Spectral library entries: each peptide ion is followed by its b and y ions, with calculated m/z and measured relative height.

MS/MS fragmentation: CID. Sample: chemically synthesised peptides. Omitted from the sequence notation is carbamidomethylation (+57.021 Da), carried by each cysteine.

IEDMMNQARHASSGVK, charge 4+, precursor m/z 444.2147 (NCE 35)
147.113 | 1 (y1)
152.105 | 1 (y3^2)
229.126 | 1 (y7^3)
243.134 | 7 (b2)
246.181 | 1 (y2)
281.159 | 1 (y8^3)
303.203 | 1 (y3)
304.839 | 1 (y9^3)
343.185 | 1 (y7^2)
347.525 | 1 (y10^3)
358.161 | 1 (b3)
385.539 | 2 (y11^3)
390.235 | 1 (y4)
409.518 | 1 (b10^3)
421.236 | 1 (y8^2)
429.219 | 2 (y12^3)
433.197 | 1 (b11^3)
456.754 | 3 (y9^2)
462.208 | 1 (b12^3)
472.899 | 7 (y13^3)
477.267 | 1 (y5)
489.201 | 1 (b4)
510.226 | 1 (b14^3)
511.242 | 100 (y14^3)
520.783 | 2 (y10^2)
545.244 | 1 (b9^2)
548.304 | 25 (y6)
554.256 | 41 (y15^3)
577.805 | 2 (y11^2)
613.774 | 1 (b10^2)
620.242 | 1 (b5)
643.325 | 4 (y12^2)
649.292 | 1 (b11^2)
685.363 | 1 (y7)
708.845 | 1 (y13^2)
734.285 | 1 (b6)
736.324 | 1 (b13^2)
764.835 | 1 (b14^2)
862.343 | 1 (b7)

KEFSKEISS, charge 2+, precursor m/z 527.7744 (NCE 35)
193.082 | 27 (y2)
258.145 | 9 (b2)
282.155 | 1 (y5^2)
306.166 | 4 (y3)
375.195 | 2 (b6^2)
399.206 | 6 (y7^2)
405.213 | 21 (b3)
431.737 | 32 (b7^2)
435.209 | 12 (y4)
475.253 | 100 (b8^2)
492.245 | 17 (b4)
563.304 | 8 (y5)
620.340 | 35 (b5)
650.336 | 19 (y6)
749.383 | 11 (b6)
797.404 | 65 (y7)
862.467 | 54 (b7)
926.447 | 60 (y8)
949.499 | 5 (b8)

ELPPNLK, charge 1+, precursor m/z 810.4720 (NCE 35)
260.197 | 1 (y2)
340.187 | 1 (b3)
374.240 | 1 (y3)
437.239 | 1 (b4)
471.293 | 4 (y4)
551.282 | 7 (b5)
568.345 | 100 (y5)
664.366 | 7 (b6)
681.429 | 14 (y6)

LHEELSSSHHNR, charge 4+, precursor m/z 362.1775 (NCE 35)
145.085 | 1 (y2^2)
175.119 | 1 (y1)
213.614 | 6 (y3^2)
217.442 | 1 (y5^3)
246.453 | 2 (y6^3)
251.150 | 2 (b2)
255.121 | 3 (b4^2)
275.463 | 14 (y7^3)
282.143 | 6 (y4^2)
289.162 | 13 (y2)
311.663 | 29 (b5^2)
313.158 | 6 (y8^3)
325.660 | 7 (y5^2)
355.179 | 9 (b6^2)
356.172 | 5 (y9^3)
369.176 | 18 (y6^2)
380.193 | 5 (b3)
398.695 | 1 (b7^2)
399.187 | 1 (y10^3)
412.692 | 100 (y7^2)
424.530 | 1 (b11^3)
426.221 | 4 (y3)
442.211 | 1 (b8^2)
444.873 | 1 (y11^3)
469.234 | 4 (y8^2)
509.235 | 14 (b4)
533.755 | 1 (y9^2)
563.280 | 1 (y4)
579.270 | 1 (b10^2)
622.320 | 4 (b5)
650.312 | 1 (y5)
709.352 | 1 (b6)
737.344 | 1 (y6)

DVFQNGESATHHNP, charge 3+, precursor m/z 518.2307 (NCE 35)
184.090 | 1 (y3^2)
215.103 | 9 (b2)
230.114 | 1 (y2)
252.619 | 1 (y4^2)
303.143 | 1 (y5^2)
338.662 | 1 (y6^2)
362.171 | 2 (b3)
367.172 | 1 (y3)
382.178 | 1 (y7^2)
446.699 | 1 (y8^2)
475.210 | 3 (y9^2)
490.230 | 4 (b4)
504.231 | 2 (y4)
532.231 | 9 (y10^2)
596.260 | 11 (y11^2)
604.273 | 1 (b5)
605.279 | 1 (y5)
661.294 | 3 (b6)
662.289 | 2 (b12^2)
669.795 | 100 (y12^2)
676.316 | 2 (y6)
719.311 | 4 (b13^2)
719.329 | 4 (y13^2)
763.348 | 1 (y7)
790.337 | 1 (b7)
877.369 | 1 (b8)
892.391 | 1 (y8)
948.406 | 1 (b9)
949.412 | 1 (y9)
1063.455 | 1 (y10)

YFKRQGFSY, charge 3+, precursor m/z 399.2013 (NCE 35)
182.081 | 16 (y1)
220.121 | 1 (b3^2)
269.113 | 4 (y2)
298.171 | 1 (b4^2)
311.139 | 4 (b2)
362.200 | 1 (b5^2)
379.185 | 1 (y6^2)
390.711 | 1 (b6^2)
416.182 | 1 (y3)
439.234 | 1 (b3)
443.233 | 6 (y7^2)
464.245 | 11 (b7^2)
473.203 | 1 (y4)
507.761 | 100 (b8^2)
516.767 | 9 (y8^2)
595.335 | 1 (b4)
601.262 | 1 (y5)
723.394 | 1 (b5)
757.363 | 1 (y6)